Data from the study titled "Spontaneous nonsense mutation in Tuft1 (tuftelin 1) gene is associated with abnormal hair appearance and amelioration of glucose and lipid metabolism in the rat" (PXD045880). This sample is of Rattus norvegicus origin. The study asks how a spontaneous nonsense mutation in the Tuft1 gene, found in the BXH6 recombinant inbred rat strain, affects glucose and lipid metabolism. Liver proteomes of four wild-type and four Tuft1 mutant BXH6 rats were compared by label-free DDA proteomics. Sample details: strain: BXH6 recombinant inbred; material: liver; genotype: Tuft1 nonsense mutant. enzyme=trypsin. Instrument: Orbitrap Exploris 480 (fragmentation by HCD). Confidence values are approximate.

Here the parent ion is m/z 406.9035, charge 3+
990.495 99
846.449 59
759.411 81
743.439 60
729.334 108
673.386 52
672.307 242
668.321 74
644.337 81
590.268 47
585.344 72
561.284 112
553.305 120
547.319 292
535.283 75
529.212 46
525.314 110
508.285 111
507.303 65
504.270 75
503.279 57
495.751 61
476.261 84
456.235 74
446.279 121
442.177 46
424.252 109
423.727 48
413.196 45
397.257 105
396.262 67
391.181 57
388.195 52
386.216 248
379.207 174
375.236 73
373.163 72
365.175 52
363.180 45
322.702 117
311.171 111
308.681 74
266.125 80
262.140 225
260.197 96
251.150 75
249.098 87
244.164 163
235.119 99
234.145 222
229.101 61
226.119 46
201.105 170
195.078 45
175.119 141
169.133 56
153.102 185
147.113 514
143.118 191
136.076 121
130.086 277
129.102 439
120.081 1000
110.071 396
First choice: LPHQPVTAVTR
Assignment confidence: confident, 99%
Lower-ranked matches: none in contention
Modified residues: none
Calculated monoisotopic mass: 1217.6881 Da
Intensity explained: 14%
Bonds covered: 5 of 10
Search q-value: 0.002
Neutral mass: 1217.689 Da
Peaks accounted for: immonium H = 110.07, y1 = 175.12, y3 = 375.24, b4 = 476.26, y5 = 547.32, y10²⁺ = 553.31, y7 = 743.44